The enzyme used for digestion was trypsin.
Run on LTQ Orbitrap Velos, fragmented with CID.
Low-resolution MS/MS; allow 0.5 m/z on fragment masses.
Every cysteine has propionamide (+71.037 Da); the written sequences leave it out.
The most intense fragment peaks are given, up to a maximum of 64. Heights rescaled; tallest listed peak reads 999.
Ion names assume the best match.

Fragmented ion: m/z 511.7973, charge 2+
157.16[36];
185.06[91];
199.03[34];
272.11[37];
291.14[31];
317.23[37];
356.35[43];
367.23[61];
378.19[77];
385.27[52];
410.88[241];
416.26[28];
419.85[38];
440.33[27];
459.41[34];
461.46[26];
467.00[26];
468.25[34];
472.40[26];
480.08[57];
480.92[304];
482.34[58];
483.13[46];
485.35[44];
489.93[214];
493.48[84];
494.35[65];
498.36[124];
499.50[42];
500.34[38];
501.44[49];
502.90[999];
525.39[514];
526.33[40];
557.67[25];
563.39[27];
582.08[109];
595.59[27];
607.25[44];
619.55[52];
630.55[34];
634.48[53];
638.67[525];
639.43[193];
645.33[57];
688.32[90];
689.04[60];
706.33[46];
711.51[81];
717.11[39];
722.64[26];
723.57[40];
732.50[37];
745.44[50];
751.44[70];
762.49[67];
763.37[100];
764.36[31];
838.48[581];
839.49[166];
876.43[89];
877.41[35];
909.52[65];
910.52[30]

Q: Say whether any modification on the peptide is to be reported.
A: The answer is no.

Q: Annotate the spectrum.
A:
157.16 → a2
185.06 → b2
272.11 → b3
291.14 → y3
367.23 → b4-18
378.19 → y4
385.27 → b4
410.88 → y8-18(2+)
498.36 → b5
499.50 → b5 isotope
502.90 → precursor-18(2+)
525.39 → y5
526.33 → y5 isotope
645.33 → b6
732.50 → b7
751.44 → y7
838.48 → y8
839.49 → y8 isotope
876.43 → b9
877.41 → b9 isotope
909.52 → y9
910.52 → y9 isotope

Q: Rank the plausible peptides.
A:
#1 IASLIFSSGK (0.99)

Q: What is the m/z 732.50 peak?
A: At m/z 732.50: b7, corresponding to the first 7 residues (IASLIFS), charge 1+.